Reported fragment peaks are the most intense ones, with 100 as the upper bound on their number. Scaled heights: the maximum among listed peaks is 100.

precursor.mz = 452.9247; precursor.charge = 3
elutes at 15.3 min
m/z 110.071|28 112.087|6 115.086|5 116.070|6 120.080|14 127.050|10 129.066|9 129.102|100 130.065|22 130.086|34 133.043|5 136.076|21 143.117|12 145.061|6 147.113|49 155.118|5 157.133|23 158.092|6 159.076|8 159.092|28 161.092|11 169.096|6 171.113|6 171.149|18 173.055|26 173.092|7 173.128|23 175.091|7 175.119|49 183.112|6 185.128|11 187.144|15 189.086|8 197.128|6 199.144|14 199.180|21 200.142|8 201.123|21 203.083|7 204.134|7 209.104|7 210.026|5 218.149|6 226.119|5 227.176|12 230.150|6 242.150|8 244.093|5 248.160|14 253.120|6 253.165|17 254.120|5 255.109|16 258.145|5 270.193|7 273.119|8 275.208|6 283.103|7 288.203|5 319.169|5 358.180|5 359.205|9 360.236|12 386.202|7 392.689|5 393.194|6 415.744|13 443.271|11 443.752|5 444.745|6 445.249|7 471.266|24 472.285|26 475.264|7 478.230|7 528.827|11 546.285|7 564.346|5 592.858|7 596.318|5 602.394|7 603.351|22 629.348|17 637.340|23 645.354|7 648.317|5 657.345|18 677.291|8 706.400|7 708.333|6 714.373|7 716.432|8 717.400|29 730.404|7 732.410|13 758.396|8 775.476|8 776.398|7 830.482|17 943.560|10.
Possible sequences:
1. GN(+0.98)GAILINKDGKR (98%)
Modifications: deamidation on N2
Share of listed intensity explained: 23%
Backbone bonds with an ion: 10 of 12
Order not fixed by the main ion series: G1-N2, G11-K12
Peak labels: 112.087 (immonium R-NH3), 145.061 (a2), 158.092 (y1-NH3), 173.055 (b2), 175.119 (y1), 242.150 (int. GAI), 244.093 (int. N(+0.98)GA), 283.103 (b4-H2O), 359.205 (y6++), 360.236 (y3), 415.744 (y7++), 472.285 (y8++), 475.264 (y4), 528.827 (y9++), 564.346 (y10++), 592.858 (y11++), 603.351 (y5), 717.400 (y6), 830.482 (y7), 943.560 (y8)

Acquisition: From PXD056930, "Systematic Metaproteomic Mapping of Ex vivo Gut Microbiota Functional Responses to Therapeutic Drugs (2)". Sample details: organism: human gut metagenome; material: feces (ex vivo cultured gut microbiota). The proteins had been digested by trypsin. The instrument in this experiment was Orbitrap Exploris 480; ions were fragmented by HCD.